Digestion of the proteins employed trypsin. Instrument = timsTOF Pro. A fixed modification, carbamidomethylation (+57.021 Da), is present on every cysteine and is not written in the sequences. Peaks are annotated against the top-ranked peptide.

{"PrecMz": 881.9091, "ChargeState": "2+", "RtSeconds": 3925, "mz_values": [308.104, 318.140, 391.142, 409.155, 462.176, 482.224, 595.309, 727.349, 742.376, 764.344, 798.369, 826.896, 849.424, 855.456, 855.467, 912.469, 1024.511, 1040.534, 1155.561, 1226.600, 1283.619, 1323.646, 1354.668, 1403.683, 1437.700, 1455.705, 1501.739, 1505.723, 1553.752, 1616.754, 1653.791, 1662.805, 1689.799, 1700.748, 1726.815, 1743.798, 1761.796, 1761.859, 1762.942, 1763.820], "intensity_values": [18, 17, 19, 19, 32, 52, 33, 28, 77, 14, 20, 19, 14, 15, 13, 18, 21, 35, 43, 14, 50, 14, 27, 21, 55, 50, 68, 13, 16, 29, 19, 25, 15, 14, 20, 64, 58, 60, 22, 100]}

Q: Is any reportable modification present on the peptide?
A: No, none to report.

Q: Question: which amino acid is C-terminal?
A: Lysine [K].

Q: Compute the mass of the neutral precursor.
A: Using (m/z − 1.00728) × 2, the mass is 1761.804 Da.

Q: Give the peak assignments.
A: 482.224 y4+ | 595.309 y5+ | 742.376 y6+ | 855.456 y7+ | 1040.534 y9+ | 1155.561 y10+ | 1226.600 y11+ | 1283.619 y12+ | 1354.668 y13+ | 1455.705 y14+ | 308.104 b2+ | 409.155 b3+ | 1437.700 y14-H2O+ | 391.142 b3-H2O+ | 462.176 b4-H2O+

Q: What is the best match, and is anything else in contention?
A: {"FCTAGADGQIFLYDGK": "secure"}

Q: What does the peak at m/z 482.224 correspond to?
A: m/z 482.224: y4+, the last 4 residues (YDGK), charge 1+.

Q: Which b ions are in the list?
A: b2 and b3.

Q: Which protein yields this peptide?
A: WD repeat domain 1 (A0A8K9XJT8, Oncorhynchus mykiss), residues 205 to 220 (other genes whose proteins hold it: 10).

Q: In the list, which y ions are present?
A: y4, y5, y6, y7, y9, y10, y11, y12, y13 and y14.